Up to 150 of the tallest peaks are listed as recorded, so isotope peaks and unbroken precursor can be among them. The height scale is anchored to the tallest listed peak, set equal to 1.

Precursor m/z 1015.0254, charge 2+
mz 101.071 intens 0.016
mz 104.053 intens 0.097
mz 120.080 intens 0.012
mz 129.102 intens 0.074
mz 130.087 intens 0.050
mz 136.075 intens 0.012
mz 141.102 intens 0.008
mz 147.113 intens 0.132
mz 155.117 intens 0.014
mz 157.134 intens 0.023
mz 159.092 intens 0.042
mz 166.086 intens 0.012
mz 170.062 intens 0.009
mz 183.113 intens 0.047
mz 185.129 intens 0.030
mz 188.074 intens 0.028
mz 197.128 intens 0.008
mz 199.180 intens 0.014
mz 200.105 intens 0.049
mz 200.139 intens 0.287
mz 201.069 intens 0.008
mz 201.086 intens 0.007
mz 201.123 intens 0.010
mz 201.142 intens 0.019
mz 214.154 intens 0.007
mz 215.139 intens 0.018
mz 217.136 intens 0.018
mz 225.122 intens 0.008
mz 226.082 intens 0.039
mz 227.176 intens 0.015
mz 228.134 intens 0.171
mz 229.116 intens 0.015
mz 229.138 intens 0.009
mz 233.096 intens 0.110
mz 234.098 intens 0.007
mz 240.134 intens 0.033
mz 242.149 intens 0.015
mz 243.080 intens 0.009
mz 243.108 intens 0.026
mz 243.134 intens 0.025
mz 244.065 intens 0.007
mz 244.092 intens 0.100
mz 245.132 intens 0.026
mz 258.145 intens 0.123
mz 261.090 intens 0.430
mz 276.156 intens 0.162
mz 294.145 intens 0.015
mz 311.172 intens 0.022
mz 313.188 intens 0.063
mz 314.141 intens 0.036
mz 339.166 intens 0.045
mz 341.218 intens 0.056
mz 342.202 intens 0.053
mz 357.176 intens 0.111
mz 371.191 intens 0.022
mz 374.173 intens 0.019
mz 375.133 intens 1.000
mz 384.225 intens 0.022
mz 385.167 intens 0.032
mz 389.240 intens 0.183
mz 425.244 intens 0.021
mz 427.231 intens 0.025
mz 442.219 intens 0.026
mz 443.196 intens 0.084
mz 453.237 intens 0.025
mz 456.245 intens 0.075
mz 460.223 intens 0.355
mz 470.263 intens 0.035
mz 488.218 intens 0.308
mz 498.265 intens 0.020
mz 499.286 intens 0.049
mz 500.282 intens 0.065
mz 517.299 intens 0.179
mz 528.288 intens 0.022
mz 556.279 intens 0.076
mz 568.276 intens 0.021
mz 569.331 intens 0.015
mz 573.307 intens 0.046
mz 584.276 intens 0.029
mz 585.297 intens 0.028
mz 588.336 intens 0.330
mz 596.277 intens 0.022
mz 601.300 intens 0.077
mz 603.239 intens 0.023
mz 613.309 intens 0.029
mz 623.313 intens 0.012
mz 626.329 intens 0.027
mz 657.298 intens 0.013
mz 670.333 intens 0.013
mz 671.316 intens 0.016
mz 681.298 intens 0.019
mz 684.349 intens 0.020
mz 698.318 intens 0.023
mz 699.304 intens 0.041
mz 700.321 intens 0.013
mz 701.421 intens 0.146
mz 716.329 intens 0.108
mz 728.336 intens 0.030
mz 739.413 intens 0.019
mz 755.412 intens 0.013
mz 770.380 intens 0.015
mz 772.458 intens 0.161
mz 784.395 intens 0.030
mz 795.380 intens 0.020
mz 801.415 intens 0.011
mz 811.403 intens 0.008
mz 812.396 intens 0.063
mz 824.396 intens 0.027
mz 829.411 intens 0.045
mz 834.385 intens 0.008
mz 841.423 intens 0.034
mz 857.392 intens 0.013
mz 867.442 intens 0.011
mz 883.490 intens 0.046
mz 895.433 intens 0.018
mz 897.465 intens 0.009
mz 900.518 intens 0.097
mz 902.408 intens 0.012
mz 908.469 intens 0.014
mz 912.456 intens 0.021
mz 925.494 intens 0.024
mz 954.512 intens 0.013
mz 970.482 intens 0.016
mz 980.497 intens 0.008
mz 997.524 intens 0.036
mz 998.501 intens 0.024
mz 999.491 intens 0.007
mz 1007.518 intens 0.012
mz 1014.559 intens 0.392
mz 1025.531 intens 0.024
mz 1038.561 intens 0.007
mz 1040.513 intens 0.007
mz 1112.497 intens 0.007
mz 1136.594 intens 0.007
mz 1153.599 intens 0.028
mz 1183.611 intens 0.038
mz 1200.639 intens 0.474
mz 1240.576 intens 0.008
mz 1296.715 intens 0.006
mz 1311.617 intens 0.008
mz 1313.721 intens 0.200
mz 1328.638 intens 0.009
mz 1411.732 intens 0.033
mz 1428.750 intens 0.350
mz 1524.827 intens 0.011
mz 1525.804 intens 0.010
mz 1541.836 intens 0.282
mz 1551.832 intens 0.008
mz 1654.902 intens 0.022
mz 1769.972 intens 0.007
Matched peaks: imm(Q) = 101.071, imm(M) = 104.053, y1-18 = 129.102, y1-17 = 130.087, y1 = 147.113, int AL-28 = 157.134, imm(W) = 159.092, int AL = 185.129, int IL-28 = 199.180, int NI-28 = 200.139, int QI-28 = 214.154, int IE-28 = 215.139, int IE-18 = 225.122, int EN-18 = 226.082, int IL = 227.176, int NI = 228.134, int NI+i = 229.138, a2 = 233.096, a2+i = 234.098, int QI = 242.149, b2-18 = 243.080, int NQ = 243.108, int IE = 243.134, int EN = 244.092, y2-18 = 258.145, b2 = 261.090, y2 = 276.156, int QAL = 313.188, int ENI-18 = 339.166, int NIL = 341.218, int ILD = 342.202, int ENI = 357.176, int QIE = 371.191, b3 = 375.133, int QALA = 384.225, y3 = 389.240, int NQAL = 427.231, int NILD = 456.245, a4 = 460.223, int ENIL = 470.263, b4 = 488.218, y4-18 = 499.286, y4 = 517.299, a5 = 573.307, b5-17 = 584.276, y5 = 588.336, b5 = 601.300, b6-18 = 698.318, b6-17 = 699.304, y6 = 701.421, b6 = 716.329, y7 = 772.458, a7 = 801.415, b7-18 = 811.403, b7 = 829.411, y8-17 = 883.490, y8 = 900.518, y9-17 = 997.524, y10-17 = 1183.611, y10 = 1200.639, b10-17 = 1240.576, b11-17 = 1311.617, y11 = 1313.721, b11 = 1328.638, y12-17 = 1411.732, y12 = 1428.750, y13 = 1541.836
Sequence: MENILDLWNQALAQIEK, firm, 99%
Elemental formula: C90H145N23O28S
Calculated monoisotopic mass: 2028.0350 Da
Precursor error: +0.6 ppm
Matched intensity: 78%
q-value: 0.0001
Species: Bacillus subtilis
Measured neutral mass: 2028.036 Da

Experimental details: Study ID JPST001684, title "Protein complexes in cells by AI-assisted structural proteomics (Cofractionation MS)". The sample under study is from Bacillus subtilis subsp. subtilis str. 168. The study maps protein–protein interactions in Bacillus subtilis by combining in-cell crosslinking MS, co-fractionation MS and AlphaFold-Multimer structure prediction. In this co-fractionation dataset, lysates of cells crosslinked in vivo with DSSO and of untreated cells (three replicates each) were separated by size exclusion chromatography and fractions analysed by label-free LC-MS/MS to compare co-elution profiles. Recorded for this sample: strain: 168. Proteolysis: trypsin. Instrument used: Q Exactive.